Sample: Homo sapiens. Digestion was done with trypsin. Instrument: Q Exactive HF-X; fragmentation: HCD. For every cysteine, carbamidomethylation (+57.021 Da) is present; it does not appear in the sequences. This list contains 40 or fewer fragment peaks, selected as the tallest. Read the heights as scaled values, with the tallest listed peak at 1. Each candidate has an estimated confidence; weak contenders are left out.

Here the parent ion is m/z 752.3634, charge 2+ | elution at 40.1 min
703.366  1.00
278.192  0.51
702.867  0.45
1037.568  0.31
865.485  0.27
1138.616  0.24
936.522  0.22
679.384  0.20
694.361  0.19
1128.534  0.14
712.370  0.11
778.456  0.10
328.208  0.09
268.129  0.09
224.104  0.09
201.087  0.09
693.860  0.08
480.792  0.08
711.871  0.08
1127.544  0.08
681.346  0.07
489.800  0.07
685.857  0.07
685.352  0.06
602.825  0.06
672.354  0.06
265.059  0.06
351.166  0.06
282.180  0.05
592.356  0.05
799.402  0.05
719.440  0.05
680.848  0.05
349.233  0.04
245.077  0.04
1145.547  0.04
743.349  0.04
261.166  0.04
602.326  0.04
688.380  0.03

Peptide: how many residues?
15 residues.

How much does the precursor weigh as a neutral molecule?
That works out to 1502.712 Da: (m/z − 1.00728) × 2.

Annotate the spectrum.
precursor-H3PO4++ 703.366
y2 278.192
y11 1037.568
y9 865.485
y12 1138.616
y10 936.522
y7 679.384
y8 778.456
b3-H3PO4 268.129
b2 265.059
y6 592.356
y3 349.233
y2-NH3 261.166

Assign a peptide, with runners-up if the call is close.
* S[Phospho]PTTTASVSATAAPR[Label:13C(6)], probability 99%

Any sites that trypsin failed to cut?
No site was missed.

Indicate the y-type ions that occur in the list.
y2, y3, y6, y7, y8, y9, y10, y11 and y12.